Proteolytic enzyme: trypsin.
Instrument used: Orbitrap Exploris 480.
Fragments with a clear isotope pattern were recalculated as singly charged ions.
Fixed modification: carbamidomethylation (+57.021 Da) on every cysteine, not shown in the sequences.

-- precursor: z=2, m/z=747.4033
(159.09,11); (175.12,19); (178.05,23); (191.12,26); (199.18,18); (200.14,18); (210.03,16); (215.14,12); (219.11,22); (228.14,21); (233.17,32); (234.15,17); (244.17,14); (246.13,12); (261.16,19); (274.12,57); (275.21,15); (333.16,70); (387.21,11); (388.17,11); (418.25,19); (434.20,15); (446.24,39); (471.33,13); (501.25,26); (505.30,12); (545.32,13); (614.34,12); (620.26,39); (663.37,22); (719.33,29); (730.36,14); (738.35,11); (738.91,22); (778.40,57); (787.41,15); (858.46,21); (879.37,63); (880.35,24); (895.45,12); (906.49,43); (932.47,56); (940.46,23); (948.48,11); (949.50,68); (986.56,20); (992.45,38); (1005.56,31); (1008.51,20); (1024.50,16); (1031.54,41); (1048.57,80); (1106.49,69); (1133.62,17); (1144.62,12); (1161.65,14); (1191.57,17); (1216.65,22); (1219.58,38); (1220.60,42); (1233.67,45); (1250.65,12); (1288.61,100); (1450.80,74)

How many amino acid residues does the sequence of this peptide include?
14 amino acid residues.

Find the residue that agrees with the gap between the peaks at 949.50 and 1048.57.
The spacing of 99.07 matches valine (V), whose residue mass is 99.07.

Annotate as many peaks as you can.
y10 at 1048.57; b3 at 333.16; y9 at 949.50; y8 at 778.40; y9-NH3 at 932.47; y10-NH3 at 1031.54; b4 at 446.24; a2 at 191.12; b2 at 219.11; y7 at 663.37; a4 at 418.25; y2 at 234.15; y11 at 1161.65; b5 at 545.32; y11-NH3 at 1144.62; y5 at 505.30

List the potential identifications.
AFNLVK(+43.01)DSATGLSK
Reliability: 0.90
Alternative assignments: none

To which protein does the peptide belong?
Splicing factor U2AF 65 kDa subunit (U2AF2, P26368), residues 287 to 300.